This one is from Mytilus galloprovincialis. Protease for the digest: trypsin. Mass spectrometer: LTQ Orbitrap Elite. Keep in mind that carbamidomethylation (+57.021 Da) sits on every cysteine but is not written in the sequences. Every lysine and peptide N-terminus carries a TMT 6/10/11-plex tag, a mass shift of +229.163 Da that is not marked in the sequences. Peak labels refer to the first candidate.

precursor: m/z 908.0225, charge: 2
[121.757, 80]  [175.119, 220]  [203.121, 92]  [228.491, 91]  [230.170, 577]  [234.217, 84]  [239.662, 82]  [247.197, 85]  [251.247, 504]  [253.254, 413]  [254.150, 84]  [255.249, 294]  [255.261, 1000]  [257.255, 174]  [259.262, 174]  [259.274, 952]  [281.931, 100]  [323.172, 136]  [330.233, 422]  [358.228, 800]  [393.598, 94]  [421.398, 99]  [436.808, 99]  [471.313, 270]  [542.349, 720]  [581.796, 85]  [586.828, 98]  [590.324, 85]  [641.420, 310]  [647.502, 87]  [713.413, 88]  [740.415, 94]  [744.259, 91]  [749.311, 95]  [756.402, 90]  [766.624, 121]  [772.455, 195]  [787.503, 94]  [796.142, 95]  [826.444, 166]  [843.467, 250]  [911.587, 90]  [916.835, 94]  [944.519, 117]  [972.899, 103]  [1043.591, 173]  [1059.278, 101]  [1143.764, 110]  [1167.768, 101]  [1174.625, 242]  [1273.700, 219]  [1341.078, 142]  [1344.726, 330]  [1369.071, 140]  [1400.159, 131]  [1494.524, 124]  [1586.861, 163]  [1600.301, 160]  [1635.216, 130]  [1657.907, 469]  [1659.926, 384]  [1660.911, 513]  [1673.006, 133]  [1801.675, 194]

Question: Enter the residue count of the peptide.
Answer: Length: 15 residues.

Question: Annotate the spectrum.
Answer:
175.12 y1
590.32 y5
843.47 y8
944.52 y9
1043.59 y10
1174.63 y11
1273.70 y12
1344.73 y13
358.23 b1
471.31 b2
542.35 b3
641.42 b4
772.46 b5
826.44 y8-NH3
330.23 a1
254.15 int. PGV
230.17 tag ion

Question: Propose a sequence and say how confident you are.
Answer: QLAVMVTPGVSQSLR
ID confidence: firm, 99%

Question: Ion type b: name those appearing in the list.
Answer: b1, b2, b3, b4 and b5.

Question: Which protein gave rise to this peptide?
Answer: glycogenin glucosyltransferase (MGAL_10B032367, A0A8B6FJH9), residues 38 to 52.